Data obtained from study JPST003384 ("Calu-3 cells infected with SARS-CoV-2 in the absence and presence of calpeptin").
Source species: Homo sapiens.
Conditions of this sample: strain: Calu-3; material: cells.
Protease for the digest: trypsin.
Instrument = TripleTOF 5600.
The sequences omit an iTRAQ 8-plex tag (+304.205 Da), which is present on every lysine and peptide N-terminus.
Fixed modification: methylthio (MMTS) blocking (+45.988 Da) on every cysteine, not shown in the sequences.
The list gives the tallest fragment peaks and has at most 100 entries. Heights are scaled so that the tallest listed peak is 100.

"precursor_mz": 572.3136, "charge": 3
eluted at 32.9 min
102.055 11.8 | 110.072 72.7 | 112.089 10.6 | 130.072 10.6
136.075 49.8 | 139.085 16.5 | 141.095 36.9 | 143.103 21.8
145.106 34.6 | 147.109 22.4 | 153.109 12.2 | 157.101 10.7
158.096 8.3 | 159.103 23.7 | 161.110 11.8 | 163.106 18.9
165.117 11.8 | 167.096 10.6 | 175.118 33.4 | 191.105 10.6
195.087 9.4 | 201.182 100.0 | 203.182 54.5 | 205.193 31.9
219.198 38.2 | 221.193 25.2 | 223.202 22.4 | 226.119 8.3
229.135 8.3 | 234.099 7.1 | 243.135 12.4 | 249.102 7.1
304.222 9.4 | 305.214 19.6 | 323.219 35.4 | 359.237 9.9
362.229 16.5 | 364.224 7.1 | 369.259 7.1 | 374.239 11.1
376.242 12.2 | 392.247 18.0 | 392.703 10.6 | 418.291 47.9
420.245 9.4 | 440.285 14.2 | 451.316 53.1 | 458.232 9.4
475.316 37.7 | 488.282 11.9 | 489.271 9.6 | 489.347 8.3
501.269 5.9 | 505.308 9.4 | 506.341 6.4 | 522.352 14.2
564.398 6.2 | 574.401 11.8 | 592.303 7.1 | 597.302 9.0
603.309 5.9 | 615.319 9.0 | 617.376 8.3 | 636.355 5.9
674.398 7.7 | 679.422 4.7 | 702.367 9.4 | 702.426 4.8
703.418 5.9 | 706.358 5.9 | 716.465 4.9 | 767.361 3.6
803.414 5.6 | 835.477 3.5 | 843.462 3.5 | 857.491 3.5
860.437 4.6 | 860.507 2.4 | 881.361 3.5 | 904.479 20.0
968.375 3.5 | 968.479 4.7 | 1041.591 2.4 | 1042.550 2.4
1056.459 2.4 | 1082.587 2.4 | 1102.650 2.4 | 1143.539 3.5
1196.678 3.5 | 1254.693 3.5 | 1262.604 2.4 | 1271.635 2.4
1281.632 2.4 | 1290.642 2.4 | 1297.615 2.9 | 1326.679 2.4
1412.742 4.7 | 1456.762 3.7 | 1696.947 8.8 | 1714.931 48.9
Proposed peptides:
#1 LAQGHTTVDELAR (prob. 99%)
Mods: only the fixed ones; Formula: C66[13C]7H123N22[15N]O24; From protein: Plectin (PLEC, Q15149); Residues: 2809-2821; Residues whose order the peaks leave open: A2-Q3, L11-A12
Ions assigned: 102.055: imm(E), 110.072: imm(H), 175.118: y(1), 359.237: y(3), 418.291: b(1), 488.282: y(4), 603.309: y(5), 617.376: b(3), 674.398: b(4), 702.367: y(6), 803.414: y(7), 904.479: y(8), 1297.615: y(12), 1714.931: precursor